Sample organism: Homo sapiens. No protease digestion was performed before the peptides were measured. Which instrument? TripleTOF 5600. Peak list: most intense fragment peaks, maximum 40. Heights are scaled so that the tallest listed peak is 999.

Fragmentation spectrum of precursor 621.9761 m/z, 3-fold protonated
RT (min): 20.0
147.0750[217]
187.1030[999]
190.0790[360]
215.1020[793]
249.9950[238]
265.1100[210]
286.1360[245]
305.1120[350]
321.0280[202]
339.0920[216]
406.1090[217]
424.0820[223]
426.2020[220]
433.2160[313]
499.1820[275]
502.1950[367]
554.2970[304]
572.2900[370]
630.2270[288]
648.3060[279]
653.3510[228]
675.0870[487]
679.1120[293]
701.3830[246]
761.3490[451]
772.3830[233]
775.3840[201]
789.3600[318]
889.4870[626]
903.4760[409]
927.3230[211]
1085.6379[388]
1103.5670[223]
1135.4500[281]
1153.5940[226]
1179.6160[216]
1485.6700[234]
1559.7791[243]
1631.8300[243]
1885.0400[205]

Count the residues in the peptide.
A total of 17 residues.

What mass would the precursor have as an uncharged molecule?
1862.906 Da, obtained as 3 × (m/z − 1.00728).

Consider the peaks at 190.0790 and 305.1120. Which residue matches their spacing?
Observed 115.0330, residue mass 115.0269, matched to aspartate (D).

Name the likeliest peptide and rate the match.
DVAFVKDQTVIQNTDGN
Posterior probability: 99%

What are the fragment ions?
a2 187.1030; y2 190.0790; b2 215.1020; b3 286.1360; y3 305.1120; b4 433.2160; y5-H2O 502.1950; y6-H2O 630.2270; y7 761.3490; b7 775.3840; b8 903.4760; b10 1103.5670; b14 1559.7791; y15-H2O 1631.8300

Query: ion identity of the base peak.
The annotation at m/z 187.1030 is a2, which stands for the first 2 residues (DV), charge 1+, minus CO.

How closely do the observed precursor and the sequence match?
Error in ppm: +2.9 (calculated m/z 621.9743).